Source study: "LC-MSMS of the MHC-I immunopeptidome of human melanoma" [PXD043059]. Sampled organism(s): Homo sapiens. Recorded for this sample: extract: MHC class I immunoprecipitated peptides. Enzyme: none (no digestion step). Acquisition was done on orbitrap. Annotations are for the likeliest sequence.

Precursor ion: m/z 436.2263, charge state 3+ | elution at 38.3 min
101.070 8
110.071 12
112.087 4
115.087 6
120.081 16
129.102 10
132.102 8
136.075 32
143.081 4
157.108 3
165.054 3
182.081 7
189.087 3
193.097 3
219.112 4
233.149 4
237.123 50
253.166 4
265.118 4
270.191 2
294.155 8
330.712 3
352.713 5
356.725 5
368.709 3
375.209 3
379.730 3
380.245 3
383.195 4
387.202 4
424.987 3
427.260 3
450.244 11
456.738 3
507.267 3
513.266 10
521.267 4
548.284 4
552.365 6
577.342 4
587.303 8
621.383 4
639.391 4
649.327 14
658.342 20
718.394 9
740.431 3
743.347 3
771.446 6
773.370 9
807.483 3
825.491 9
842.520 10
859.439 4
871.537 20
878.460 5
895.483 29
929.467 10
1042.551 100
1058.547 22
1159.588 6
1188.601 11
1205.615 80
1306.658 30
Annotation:
y3 +RQF: 450.24
y4 +H: 587.30
y4(2+): 294.16
y5 +A: 658.34
y6 +D: 773.37
y7 +R: 929.47
y8 +L: 1042.55
y9 +Y: 1205.62
b2 +TY: 265.12
b5 +LRD: 649.33
b8(2+) +AHR: 507.27
y8-17(2+): 513.27
a2: 237.12
prec: 1306.66
int LR: 270.19
int YLRD: 548.28
imm. Q: 101.07
imm. H: 110.07
imm. R-17: 112.09
imm. F: 120.08
imm. Y: 136.08
Sequences that fit:
1) TYLRDAHRQF | near certain
Modified residues: none
Formula: C58H87N19O16
Theoretical neutral mass: 1305.6578 Da
Intensity explained: 63%
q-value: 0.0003
Source protein: FHF complex subunit HOOK interacting protein 2A (FHIP2A, Q5W0V3)
Position in protein: 593-602
Protein's organism: Homo sapiens
Order not fixed by the main ion series: Q9-F10